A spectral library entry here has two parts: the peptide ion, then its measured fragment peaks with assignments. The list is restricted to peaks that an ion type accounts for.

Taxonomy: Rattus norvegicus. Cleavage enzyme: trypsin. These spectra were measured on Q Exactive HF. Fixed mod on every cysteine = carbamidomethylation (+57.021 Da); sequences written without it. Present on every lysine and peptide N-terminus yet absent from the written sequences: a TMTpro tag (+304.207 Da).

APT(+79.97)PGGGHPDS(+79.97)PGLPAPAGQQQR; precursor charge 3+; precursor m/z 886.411
110.071 198 imm H
175.119 56 y1
226.118 34 int PAG
305.214 40 whole tag
348.256 55 a1
376.251 328 b1
406.183 73 int PGGGH
534.160 30 int PDS(+79.97)PG
556.341 318 b3-98
616.315 39 y5
670.803 65 b11-98(2+)
747.839 45 b13-98(2+)
767.380 41 y7-17
784.405 272 y7
824.457 88 b7-98
855.442 45 y8
935.471 53 y9-17
952.494 999 y9
961.517 209 b8-98
1059.494 30 b8
1065.579 102 y10
1122.600 39 y11
1173.597 107 b10-98
1219.654 473 y12
1288.673 153 y13-98
1403.703 40 y14-98
1500.754 225 y15-98
1598.731 32 y15
1607.754 60 b14-98
Match confidence: 0.99

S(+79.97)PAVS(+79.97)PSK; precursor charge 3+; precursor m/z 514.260
157.097 87 int PS-28
167.081 405 int PS-18
169.097 99 int PA
185.092 110 int PS
305.214 145 whole tag
318.206 249 y3(2+)
402.251 180 y5-98(2+)
451.320 764 y1
471.289 80 b2-98
472.213 95 b1
520.342 116 y2-18
538.352 999 y2
542.325 492 b3-98
612.308 128 a3
635.405 212 y3
640.303 405 b3
641.396 119 b4-98
704.426 463 y4-98
739.372 72 b4
803.494 84 y5-98
808.396 63 b5-98
Match confidence: 0.99